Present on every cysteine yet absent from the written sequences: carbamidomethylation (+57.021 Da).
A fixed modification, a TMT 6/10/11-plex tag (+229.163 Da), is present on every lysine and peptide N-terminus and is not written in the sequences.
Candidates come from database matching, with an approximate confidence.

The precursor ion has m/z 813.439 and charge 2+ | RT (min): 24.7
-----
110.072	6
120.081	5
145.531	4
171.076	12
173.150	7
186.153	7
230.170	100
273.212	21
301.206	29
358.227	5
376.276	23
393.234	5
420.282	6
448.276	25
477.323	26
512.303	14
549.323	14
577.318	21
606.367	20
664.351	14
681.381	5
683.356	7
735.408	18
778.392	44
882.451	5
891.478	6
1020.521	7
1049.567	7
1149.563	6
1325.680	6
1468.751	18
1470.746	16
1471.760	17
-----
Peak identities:
- y1 +K, 376.276
- y2 +T, 477.323
- y3 +E, 606.367
- y4 +E, 735.408
- y7 +SNI, 1049.567
- y9 +FE, 1325.680
- b1 +A, 301.206
- b2 +F, 448.276
- b3 +E, 577.318
- b4 +S, 664.351
- b5 +N, 778.392
- b6 +I, 891.478
- b7 +E, 1020.521
- b8 +E, 1149.563
- a1, 273.212
- a2, 420.282
- a3, 549.323
- imm F, 120.081
- whole tag, 230.170
Possible sequences:
1. AFESNIEETK, near certain, 99%
Modifications: only the fixed ones | Formula: C66[13C]8H118N14[15N]2O24 | Calculated mass: 1624.8714 Da | Bond coverage: 9 of 9 | Neutral mass: 1624.863 Da

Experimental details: Species of origin: Danio rerio. Zebrafish were exposed for 21 days to the aromatase inhibitor fadrozole at 0, 0.1, 1 and 10 µg/L in a fish short-term reproduction assay to link aromatase inhibition with reproductive effects. Liver and gonad proteomes of each sex were quantified by TMT-6plex, with the dose groups and replicates pooled into one multiplexed run per tissue. Experimental condition: material: testis; time: 21 days exposure. Peptides were generated by digestion with trypsin. Acquisition was done on Q Exactive.